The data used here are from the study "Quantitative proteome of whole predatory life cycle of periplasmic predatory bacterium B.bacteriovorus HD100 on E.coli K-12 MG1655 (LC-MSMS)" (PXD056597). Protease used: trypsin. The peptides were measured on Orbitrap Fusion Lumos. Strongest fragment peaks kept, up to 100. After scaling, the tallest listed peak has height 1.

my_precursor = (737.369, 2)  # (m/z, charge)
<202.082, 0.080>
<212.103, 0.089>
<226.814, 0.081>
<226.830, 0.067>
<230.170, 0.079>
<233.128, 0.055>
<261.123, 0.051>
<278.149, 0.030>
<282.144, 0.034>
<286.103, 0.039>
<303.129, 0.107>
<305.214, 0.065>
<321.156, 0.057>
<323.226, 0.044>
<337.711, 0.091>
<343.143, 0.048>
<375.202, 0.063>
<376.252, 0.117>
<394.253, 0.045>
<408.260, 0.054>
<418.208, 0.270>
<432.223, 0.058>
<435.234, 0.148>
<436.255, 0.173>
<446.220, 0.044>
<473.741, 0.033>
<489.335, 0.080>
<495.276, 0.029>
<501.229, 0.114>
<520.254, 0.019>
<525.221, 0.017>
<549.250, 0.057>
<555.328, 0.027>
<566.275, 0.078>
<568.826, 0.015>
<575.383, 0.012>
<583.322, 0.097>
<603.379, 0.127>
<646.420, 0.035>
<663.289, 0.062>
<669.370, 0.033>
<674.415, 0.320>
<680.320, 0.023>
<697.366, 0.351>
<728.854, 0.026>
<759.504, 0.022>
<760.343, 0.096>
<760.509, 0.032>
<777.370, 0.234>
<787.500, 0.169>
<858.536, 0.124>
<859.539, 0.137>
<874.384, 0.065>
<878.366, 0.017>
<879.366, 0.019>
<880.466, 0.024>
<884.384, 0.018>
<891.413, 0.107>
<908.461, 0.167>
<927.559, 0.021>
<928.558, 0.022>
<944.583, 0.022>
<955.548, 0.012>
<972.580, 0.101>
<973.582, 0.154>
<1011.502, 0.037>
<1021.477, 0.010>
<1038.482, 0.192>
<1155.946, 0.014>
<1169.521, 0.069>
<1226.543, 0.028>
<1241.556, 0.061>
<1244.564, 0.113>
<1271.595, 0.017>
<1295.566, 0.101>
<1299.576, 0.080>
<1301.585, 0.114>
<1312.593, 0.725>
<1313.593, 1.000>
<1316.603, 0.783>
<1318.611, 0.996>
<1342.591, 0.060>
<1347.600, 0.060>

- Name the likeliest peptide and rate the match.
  {"[TMTpro]-MFNPNMPYR": 0.99}

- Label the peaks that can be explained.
  305.214 whole tag | 321.156 y2-NH3 | 343.143 int. PNM | 408.260 a1 | 418.208 y3-NH3 | 435.234 y3 | 436.255 b1 | 549.250 y4-NH3 | 555.328 a2 | 566.275 y4 | 583.322 b2 | 663.289 y5-NH3 | 669.370 a3 | 680.320 y5 | 697.366 b3 | 728.854 precursor-NH3^2+ | 760.343 y6-NH3 | 777.370 y6 | 874.384 y7-NH3 | 880.466 a5 | 891.413 y7 | 908.461 b5 | 1038.482 y8

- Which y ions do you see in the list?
  y3, y4, y5, y6, y7 and y8.

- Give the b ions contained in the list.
  b1, b2, b3 and b5.

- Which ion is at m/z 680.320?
  That peak, m/z 680.320, is y5: the last 5 residues (NMPYR), charge 1+.

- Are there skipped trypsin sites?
  Missed cleavages: none.